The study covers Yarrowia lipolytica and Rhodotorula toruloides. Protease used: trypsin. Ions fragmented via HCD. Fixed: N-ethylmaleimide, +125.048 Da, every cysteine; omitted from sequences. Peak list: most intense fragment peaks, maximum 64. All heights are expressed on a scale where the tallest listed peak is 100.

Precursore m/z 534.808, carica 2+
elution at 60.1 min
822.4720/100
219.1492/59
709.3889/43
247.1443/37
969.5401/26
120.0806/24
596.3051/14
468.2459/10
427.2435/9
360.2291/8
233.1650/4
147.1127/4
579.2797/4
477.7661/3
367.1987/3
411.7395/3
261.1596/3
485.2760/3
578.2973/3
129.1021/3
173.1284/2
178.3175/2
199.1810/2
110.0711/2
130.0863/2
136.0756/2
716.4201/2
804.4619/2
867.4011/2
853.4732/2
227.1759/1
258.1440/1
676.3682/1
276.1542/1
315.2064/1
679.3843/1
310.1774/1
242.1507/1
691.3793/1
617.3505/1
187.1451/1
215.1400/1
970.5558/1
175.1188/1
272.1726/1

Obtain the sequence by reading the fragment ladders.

Taking the precursor at m/z 534.808 with its charge of 2+, we get a neutral mass of 1067.601 Da.

y ladder as read from the C-terminus, with water plus a proton (19.018) as the base:
y1 147.1127: +128.0949 = K
y2 310.1774: +163.0647 = Y
y3 367.1987: +57.0213 = G
y4 468.2459: +101.0472 = T
y5 596.3051: +128.0592 = Q
y6 709.3889: +113.0838 = L/I
y7 822.4720: +113.0831 = L/I
y8 969.5401: +147.0681 = F
Spacing between the final y ion and MH+: 99.07 = V

Take a proton (1.007) as the start and read the b series from the N-terminus:
b2 247.1443: +246.1370 = maybe F + V; order not shown
b3 360.2291: +113.0848 = L/I

Assigned peptide VFLLQTGYK, theoretical mass 1067.602 Da. Telling L from I takes more than these masses.

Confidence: very strong
Assigned peaks: 822.4720 -> y7, 219.1492 -> a2, 709.3889 -> y6, 247.1443 -> b2, 969.5401 -> y8, 120.0806 -> imm(F), 596.3051 -> y5, 468.2459 -> y4, 360.2291 -> b3, 233.1650 -> FL-CO internal, 147.1127 -> y1, 579.2797 -> y5-NH3, 367.1987 -> y3, 411.7395 -> y7²⁺, 261.1596 -> FL internal, 485.2760 -> y8²⁺, 578.2973 -> y5-H2O, 129.1021 -> y1-H2O, 199.1810 -> LL-CO internal, 130.0863 -> y1-NH3, 136.0756 -> imm(Y), 804.4619 -> y7-H2O, 227.1759 -> LL internal, 310.1774 -> y2, 242.1507 -> LQ internal, 691.3793 -> y6-H2O